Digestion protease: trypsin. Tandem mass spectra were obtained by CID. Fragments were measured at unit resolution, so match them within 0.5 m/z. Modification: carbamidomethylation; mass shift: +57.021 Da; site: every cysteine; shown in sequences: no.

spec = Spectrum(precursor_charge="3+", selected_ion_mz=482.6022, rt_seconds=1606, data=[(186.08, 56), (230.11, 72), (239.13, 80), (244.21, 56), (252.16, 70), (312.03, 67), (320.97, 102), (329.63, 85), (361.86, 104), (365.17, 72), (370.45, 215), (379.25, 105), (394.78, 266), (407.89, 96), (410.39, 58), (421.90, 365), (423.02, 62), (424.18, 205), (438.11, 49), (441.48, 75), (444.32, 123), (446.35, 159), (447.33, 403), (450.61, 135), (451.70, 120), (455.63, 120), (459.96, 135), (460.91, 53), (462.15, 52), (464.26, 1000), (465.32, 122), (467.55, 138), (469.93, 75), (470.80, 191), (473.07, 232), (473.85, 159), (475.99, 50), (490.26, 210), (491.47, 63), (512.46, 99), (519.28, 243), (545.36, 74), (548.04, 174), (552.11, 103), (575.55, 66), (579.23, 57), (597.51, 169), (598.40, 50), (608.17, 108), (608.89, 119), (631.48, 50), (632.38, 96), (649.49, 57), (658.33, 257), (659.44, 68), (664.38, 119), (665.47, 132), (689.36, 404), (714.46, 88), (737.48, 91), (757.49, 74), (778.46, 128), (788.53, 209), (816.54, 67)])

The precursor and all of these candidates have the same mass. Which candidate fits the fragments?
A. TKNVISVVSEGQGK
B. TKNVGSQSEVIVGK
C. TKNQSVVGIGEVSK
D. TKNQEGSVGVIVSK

Candidate C. Looking at matched b and y ions, we get 3 for A, 4 for B, 16 for C and 11 for D.

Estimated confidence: 0.99
Fragment annotation: b2 at 230.11 | b6²⁺ at 329.63 | b7²⁺ at 379.25 | y8²⁺ at 394.78 | b8²⁺ at 407.89 | b9²⁺ at 464.26 | y5 at 519.28 | y11²⁺ at 552.11 | y12²⁺ at 608.89 | y6 at 632.38 | b6 at 658.33 | b6 M+1 at 659.44 | y7 at 689.36 | b7 at 757.49 | y8 at 788.53